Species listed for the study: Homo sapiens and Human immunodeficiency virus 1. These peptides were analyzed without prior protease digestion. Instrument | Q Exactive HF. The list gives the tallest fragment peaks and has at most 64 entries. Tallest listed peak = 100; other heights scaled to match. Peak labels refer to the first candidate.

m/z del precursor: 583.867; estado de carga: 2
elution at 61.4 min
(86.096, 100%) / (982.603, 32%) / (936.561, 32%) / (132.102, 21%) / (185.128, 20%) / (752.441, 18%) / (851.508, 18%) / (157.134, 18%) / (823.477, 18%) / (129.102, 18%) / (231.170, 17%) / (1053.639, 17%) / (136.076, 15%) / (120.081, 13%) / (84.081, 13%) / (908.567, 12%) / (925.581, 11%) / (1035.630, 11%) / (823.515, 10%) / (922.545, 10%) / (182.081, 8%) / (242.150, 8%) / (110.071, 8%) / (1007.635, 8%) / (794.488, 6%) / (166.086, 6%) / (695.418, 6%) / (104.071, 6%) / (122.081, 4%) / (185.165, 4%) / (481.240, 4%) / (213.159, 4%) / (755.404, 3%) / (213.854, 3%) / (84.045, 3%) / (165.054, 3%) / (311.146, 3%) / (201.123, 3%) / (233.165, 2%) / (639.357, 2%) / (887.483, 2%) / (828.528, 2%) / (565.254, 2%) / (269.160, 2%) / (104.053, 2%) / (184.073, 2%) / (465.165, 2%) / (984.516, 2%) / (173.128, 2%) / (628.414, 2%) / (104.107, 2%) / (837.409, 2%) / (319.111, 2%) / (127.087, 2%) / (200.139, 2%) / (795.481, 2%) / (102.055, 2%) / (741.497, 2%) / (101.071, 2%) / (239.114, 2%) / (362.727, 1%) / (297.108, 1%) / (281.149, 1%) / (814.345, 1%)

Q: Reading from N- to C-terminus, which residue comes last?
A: The residue is leucine or isoleucine (L/I).

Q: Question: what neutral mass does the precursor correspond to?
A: The neutral mass is 1165.719 Da, from (m/z − 1.00728) × 2.

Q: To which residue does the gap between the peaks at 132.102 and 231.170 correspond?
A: Difference 99.068, in line with valine (V) (residue mass 99.068).

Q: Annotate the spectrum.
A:
m/z 86.096: immonium L/I
m/z 982.603: y10+
m/z 936.561: b10+
m/z 132.102: y1+
m/z 185.128: b2+
m/z 752.441: b8+
m/z 157.134: a2+
m/z 823.477: b9+
m/z 231.170: y2+
m/z 1053.639: y11+
m/z 908.567: a10+
m/z 925.581: y9+
m/z 1035.630: b11+
m/z 242.150: b3+
m/z 1007.635: a11+
m/z 695.418: b7+
m/z 213.159: y2-H2O+
m/z 201.123: int(SI)
m/z 828.528: y8+
m/z 173.128: int(SI-CO)
m/z 628.414: y6+
m/z 795.481: a9+
m/z 741.497: y7+

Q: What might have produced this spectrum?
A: IAGPSIRGALVL (99%)

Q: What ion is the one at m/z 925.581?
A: The ion y9+ accounts for m/z 925.581: the last 9 residues (PSIRGALVL), charge 1+.

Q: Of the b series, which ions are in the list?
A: b2, b3, b7, b8, b9, b10 and b11.

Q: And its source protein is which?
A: Non-selective voltage-gated ion channel VDAC1 (VDAC1, P21796, Homo sapiens), residues 133 to 144.

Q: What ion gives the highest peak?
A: The ion immonium L/I gives the peak at m/z 86.096; it corresponds to the immonium ion of leucine or isoleucine.